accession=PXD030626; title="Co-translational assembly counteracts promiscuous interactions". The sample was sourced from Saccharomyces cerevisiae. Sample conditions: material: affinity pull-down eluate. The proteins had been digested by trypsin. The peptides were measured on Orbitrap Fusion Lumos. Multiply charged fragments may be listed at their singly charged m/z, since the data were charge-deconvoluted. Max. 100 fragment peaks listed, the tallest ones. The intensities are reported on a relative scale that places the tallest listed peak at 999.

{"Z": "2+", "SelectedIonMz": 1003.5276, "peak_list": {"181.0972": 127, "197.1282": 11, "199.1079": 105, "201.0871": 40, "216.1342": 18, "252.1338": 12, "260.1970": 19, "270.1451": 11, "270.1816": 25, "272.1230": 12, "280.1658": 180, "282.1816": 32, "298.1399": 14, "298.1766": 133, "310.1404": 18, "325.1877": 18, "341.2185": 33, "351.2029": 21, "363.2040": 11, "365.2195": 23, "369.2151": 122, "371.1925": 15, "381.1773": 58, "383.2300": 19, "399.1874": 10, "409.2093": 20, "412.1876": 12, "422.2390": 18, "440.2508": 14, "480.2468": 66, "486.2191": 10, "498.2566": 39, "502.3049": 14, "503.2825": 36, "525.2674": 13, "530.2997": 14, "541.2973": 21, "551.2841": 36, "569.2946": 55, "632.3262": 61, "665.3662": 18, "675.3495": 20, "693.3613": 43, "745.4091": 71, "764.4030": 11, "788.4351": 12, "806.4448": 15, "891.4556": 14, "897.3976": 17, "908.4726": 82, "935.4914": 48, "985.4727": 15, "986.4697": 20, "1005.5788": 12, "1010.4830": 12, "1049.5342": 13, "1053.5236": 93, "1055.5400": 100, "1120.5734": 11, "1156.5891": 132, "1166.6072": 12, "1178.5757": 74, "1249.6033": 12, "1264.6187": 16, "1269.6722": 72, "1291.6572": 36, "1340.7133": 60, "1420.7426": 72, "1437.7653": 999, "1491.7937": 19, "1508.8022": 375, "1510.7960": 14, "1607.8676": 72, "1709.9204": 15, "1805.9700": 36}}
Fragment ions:
ion	m/z
y2 +IK	260.1970
y4 +NE	503.2825
y5 +E	632.3262
y6 +L	745.4091
y7 +Y	908.4726
y8 +F	1055.5400
y9 +T	1156.5891
y10 +L	1269.6722
y11 +A	1340.7133
y12 +P	1437.7653
y13 +A	1508.8022
y14 +V	1607.8676
y16 +PT	1805.9700
b2 +AE	201.0871
b3 +P	298.1399
b4 +T	399.1874
b5 +V	498.2566
b6 +A	569.2946
y12-17	1420.7426
b4-18	381.1773
b5-18	480.2468
b6-18	551.2841
a3	270.1451
a4	371.1925
a6	541.2973
internal-PT-18	181.0972
internal-PT	199.1079
internal-PTV-18	280.1658
internal-PAL	282.1816
internal-PTV	298.1766
internal-PTVA	369.2151
internal-PALT	383.2300
internal-TFY	412.1876
internal-LENE	486.2191
internal-LTFY	525.2674
internal-PALTF	530.2997
internal-PALTFY	693.3613
Ranking:
- AEPTVAPALTFYLENEIK: 99%
PTMs: none | Error: -0.1 ppm | Matched intensity: 81% | Bonds covered: 14 of 17 | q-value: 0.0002 | Source protein: Exocyst complex component SEC3 (SEC3, P33332) | Protein positions: 1014-1031 | Species: Saccharomyces cerevisiae | Neutral mass: 2005.041 Da